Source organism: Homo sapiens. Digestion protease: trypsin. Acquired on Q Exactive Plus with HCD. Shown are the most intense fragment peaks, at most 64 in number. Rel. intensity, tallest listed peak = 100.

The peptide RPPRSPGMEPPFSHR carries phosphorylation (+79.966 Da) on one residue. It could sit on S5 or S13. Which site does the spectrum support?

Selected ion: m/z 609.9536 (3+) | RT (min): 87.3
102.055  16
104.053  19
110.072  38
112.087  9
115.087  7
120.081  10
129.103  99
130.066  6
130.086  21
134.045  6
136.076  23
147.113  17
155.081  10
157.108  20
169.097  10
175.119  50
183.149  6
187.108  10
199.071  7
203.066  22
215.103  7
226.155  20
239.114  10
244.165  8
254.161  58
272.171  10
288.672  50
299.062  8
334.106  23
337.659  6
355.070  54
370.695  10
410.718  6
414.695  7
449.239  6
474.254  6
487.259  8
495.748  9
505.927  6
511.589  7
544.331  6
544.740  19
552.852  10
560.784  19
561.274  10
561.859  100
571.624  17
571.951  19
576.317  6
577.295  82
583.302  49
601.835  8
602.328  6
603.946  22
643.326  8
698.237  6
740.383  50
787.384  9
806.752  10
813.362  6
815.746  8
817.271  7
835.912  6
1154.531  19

The site turns out to be S5: RPPRS[+79.9663]PGMEPPFSHR. Localization to S5 is in line with b9(2+) at 544.740, y6 at 740.383 and y10 at 1154.531; localization to S13 is not.

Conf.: 99%
Matched peaks: 175.119 (y1 +R) | 643.326 (y5) | 740.383 (y6 +P) | 370.695 (y6(2+)) | 1154.531 (y10) | 254.161 (b2 +RP) | 337.659 (b5(2+) +PRS[+79.9663]) | 414.695 (b7(2+) +PG) | 544.740 (b9(2+) +ME) | 157.108 (y1-H2O) | 787.384 (y14-H3PO4(2+)) | 288.672 (b5-H3PO4(2+)) | 495.748 (b9-H3PO4(2+)) | 577.295 (precursor-H3PO4(3+)) | 603.946 (precursor-H2O(3+)) | 102.055 (immonium E) | 104.053 (immonium M) | 110.072 (immonium H) | 112.087 (immonium R-NH3) | 120.081 (immonium F)